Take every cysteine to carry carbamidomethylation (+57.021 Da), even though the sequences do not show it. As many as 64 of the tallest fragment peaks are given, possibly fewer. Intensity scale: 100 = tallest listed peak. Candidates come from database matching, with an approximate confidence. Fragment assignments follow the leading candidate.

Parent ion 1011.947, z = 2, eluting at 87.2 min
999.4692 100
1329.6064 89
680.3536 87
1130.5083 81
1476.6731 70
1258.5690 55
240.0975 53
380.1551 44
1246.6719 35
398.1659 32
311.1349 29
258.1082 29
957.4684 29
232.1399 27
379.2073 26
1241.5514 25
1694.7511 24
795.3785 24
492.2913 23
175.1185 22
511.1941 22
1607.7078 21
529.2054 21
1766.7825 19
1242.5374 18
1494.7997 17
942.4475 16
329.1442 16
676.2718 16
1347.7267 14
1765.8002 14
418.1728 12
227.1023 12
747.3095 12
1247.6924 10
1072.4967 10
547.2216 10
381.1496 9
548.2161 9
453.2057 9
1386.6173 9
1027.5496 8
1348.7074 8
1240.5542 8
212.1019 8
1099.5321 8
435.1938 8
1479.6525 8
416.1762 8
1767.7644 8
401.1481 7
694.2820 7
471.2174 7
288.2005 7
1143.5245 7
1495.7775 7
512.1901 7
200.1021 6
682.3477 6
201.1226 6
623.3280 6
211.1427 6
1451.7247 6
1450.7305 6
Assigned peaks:
175.1185,y1 +R
232.1399,y2 +G
379.2073,y3 +F
492.2913,y4 +L
623.3280,y5 +M
680.3536,y6 +G
795.3785,y7 +D
942.4475,y8 +F
999.4692,y9 +G
1130.5083,y10 +M
1258.5690,y11 +Q
1329.6064,y12 +A
1476.6731,y13 +F
1607.7078,y14 +M
1694.7511,y15 +S
258.1082,b2 +EQ
329.1442,b3 +A
416.1762,b4 +S
547.2216,b5 +M
694.2820,b6 +F
1240.5542,y11-18
1241.5514,y11-17
240.0975,b2-18
311.1349,b3-18
398.1659,b4-18
529.2054,b5-18
676.2718,b6-18
747.3095,b7-18
200.1021,internal-QA
418.1728,internal-QASM
First choice: EQASMFAQMGFDGMLFGR
Confidence: near certain
Also possible: none
Theoretical neutral mass: 2021.8798 Da
Cleavages seen: 16 of 17
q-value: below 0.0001
Neutral mass: 2021.879 Da

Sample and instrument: Organism of origin: Nasonia vitripennis. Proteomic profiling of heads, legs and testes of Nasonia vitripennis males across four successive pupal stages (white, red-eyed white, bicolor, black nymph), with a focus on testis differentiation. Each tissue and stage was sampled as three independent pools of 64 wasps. Peptides were produced with trypsin as the protease. Data were collected on Q Exactive HF.